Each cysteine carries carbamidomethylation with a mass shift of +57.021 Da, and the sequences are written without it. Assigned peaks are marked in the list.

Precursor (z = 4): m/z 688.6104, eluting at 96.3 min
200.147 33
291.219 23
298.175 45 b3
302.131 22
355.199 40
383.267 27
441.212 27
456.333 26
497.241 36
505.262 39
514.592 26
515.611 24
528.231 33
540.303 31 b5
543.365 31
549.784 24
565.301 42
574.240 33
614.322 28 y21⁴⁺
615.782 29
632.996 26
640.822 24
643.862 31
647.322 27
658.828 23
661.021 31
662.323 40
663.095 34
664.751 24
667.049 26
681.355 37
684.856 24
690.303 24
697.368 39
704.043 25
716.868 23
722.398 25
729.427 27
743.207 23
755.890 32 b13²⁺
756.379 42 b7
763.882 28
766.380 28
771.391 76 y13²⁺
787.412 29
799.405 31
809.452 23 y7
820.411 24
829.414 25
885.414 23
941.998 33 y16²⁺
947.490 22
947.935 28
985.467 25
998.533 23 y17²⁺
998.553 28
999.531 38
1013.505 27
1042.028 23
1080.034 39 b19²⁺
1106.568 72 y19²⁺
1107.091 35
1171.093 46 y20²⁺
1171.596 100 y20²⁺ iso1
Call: PLSIESEIDLLYHLSTMSEHVLPK, 0.90
Modified residues: none
Chemical formula: C124H199N29O39S
Monoisotopic mass: 2750.4201 Da
Error: -2.7 ppm
Share of listed intensity explained: 29%
Cleavages seen: 9 of 23
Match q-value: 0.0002
Stretches of unproven order: P1-S3, S6-E7, D9-L11, Y12-H13, L14-M17, S18-E19, H20-K24

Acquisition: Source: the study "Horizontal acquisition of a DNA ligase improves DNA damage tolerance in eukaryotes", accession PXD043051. The sample was sourced from Adineta vaga. Recorded for this sample: material: whole animal soluble protein extract. Protease: trypsin. Acquisition was done on timsTOF Pro.